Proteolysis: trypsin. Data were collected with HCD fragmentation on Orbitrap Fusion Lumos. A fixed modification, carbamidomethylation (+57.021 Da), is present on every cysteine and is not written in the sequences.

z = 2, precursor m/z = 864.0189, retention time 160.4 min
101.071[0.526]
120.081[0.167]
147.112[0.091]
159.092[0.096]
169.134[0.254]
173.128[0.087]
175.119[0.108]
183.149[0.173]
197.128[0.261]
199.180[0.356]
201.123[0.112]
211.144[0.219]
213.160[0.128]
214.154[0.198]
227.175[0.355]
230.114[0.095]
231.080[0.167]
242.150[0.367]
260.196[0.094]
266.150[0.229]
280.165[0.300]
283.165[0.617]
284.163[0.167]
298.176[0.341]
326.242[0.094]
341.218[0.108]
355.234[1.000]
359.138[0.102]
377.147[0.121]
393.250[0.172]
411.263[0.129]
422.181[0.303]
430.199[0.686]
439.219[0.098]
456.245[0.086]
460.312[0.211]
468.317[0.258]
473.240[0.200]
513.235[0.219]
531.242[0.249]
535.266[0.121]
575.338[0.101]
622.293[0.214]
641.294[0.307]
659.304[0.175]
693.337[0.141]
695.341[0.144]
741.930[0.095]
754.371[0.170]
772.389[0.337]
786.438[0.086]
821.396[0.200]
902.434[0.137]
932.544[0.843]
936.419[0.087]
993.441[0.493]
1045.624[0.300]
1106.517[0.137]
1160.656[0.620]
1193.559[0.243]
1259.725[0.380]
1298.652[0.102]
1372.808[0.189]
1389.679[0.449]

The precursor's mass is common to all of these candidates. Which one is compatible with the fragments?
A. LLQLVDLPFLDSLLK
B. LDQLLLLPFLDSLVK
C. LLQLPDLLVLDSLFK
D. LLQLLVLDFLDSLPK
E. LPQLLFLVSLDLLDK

A fits best. Tally of matched b and y ions: 12 for A, 1 for B, 6 for C, 6 for D and 2 for E.

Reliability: 99%
Ions assigned:
147.112,y1+
260.196,y2+
460.312,y4+
575.338,y5+
932.544,y8+
1045.624,y9+
1160.656,y10+
1259.725,y11+
1372.808,y12+
227.175,b2+
355.234,b3+
468.317,b4+
741.930,y13-H2O++
199.180,a2+
341.218,int(QLV)
456.245,int(QLVD)
473.240,int(DLPF)
101.071,imm. Q
120.081,imm. F